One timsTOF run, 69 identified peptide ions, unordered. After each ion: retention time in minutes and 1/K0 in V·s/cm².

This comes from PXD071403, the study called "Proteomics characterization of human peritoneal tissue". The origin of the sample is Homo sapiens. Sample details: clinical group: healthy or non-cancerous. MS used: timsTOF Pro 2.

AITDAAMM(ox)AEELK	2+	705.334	20.3	0.960
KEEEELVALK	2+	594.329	12.4	0.894
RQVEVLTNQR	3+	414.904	7.3	0.724
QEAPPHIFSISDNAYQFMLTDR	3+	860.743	33.5	0.969
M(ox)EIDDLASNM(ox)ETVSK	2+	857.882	14.6	1.025
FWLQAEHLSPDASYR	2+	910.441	25.6	1.115
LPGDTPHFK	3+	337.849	10.2	0.671
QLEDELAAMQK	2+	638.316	21.8	0.923
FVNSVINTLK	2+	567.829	21.8	0.882
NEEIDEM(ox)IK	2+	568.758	10.7	0.858
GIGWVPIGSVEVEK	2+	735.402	30.2	1.001
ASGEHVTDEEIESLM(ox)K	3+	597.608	16.6	0.791
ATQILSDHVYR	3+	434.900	12.4	0.747
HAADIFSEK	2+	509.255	10.0	0.866
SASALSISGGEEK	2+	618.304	11.2	0.866
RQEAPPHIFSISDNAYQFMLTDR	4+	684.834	31.4	0.928
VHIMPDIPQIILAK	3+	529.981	31.1	0.838
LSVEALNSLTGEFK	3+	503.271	32.1	0.798
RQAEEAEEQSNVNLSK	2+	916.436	7.7	1.078
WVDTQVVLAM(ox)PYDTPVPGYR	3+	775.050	30.9	0.909
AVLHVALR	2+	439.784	12.0	0.792
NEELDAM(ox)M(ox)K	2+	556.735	6.3	0.837
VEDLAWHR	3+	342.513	12.3	0.677
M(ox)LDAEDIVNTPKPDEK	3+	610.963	17.5	0.868
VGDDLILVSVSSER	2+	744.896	27.7	1.021
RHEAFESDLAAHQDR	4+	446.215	8.0	0.768
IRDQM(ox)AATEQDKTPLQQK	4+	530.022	7.0	0.816
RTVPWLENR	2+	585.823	15.7	0.866
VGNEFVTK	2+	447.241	9.1	0.741
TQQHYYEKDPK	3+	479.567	4.7	0.752
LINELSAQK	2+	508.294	11.7	0.824
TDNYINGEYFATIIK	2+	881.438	32.1	1.079
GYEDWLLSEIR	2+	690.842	35.4	0.947
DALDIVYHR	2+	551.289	19.4	0.860
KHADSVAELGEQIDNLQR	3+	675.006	21.5	0.932
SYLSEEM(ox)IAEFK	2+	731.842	24.9	0.993
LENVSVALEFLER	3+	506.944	35.3	0.810
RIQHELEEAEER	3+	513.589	18.3	0.777
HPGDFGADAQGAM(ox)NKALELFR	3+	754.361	38.4	0.873
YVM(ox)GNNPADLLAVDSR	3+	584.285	24.9	0.860
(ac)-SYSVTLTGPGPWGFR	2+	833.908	36.3	1.101
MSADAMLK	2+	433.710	13.1	0.774
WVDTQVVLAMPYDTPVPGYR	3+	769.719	34.0	0.891
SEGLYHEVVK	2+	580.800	11.1	0.861
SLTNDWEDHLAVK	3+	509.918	22.5	0.773
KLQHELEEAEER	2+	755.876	8.5	1.016
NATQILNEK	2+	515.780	11.0	0.828
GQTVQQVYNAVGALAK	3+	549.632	29.7	0.805
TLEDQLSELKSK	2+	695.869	15.4	0.968
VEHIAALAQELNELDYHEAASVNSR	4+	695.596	29.7	0.899
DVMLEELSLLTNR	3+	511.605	37.7	0.772
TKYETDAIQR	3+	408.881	7.4	0.712
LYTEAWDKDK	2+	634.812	12.4	0.924
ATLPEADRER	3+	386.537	6.8	0.707
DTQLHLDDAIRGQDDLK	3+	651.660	20.1	0.905
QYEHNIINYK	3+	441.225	11.3	0.752
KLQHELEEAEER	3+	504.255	8.6	0.770
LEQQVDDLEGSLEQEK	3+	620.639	23.9	0.898
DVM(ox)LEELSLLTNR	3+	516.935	32.9	0.801
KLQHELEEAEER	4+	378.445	8.6	0.712
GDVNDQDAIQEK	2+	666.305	7.9	0.920
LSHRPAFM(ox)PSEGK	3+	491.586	6.5	0.820
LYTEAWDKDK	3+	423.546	12.4	0.731
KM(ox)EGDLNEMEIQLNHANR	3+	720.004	17.3	0.923
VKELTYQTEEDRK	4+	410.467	7.2	0.726
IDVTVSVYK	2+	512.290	18.3	0.824
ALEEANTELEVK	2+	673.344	15.3	0.967
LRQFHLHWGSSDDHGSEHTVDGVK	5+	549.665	14.1	0.873
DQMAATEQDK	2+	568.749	5.8	0.858